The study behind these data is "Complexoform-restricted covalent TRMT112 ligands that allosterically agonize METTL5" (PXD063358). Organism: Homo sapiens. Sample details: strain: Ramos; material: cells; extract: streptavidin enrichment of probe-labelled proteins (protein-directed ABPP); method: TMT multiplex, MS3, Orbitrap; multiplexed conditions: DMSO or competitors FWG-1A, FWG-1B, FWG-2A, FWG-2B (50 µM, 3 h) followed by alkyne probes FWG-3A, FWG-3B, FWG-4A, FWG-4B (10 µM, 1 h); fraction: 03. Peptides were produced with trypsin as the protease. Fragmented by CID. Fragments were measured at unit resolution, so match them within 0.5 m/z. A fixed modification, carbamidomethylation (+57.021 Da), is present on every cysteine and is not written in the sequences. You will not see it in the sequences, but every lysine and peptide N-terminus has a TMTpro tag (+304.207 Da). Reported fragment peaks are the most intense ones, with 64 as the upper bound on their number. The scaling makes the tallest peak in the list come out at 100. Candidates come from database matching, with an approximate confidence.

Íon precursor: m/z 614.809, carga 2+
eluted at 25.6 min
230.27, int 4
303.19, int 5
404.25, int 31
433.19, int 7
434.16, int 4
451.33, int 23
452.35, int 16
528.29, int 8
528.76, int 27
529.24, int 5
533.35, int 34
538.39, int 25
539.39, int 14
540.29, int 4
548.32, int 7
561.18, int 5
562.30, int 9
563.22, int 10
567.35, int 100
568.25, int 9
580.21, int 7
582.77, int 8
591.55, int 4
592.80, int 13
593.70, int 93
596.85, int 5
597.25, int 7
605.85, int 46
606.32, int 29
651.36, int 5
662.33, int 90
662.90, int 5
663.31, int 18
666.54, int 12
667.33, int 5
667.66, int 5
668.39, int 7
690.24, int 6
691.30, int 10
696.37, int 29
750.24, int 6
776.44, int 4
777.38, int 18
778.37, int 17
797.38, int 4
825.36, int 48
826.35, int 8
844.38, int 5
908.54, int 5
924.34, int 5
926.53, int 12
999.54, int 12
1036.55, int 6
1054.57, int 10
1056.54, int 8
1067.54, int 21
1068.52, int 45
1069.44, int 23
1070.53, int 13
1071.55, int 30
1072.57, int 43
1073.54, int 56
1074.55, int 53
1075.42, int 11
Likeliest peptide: FDEETQR (99%)
PTMs: only the fixed ones
Formula: C46[13C]7H82N12[15N]2O19
Theoretical neutral mass: 1227.6056 Da
Intensity explained: 39%
Backbone bonds with an ion: 6 of 6
Protein: LIM domain kinase 1 (LIMK1, P53667)
Taxon: Homo sapiens
Measured neutral mass: 1227.603 Da
Labelled peaks: 303.19 -> y2 | 404.25 -> y3 | 452.35 -> b1 | 533.35 -> y4 | 567.35 -> b2 | 568.25 -> b2 M+1 | 605.85 -> parent-H2O++ | 662.33 -> y5 | 668.39 -> a3 | 696.37 -> b3 | 777.38 -> y6 | 797.38 -> a4 | 825.36 -> b4 | 826.35 -> b4 M+1 | 908.54 -> b5-H2O | 926.53 -> b5 | 1036.55 -> b6-H2O | 1054.57 -> b6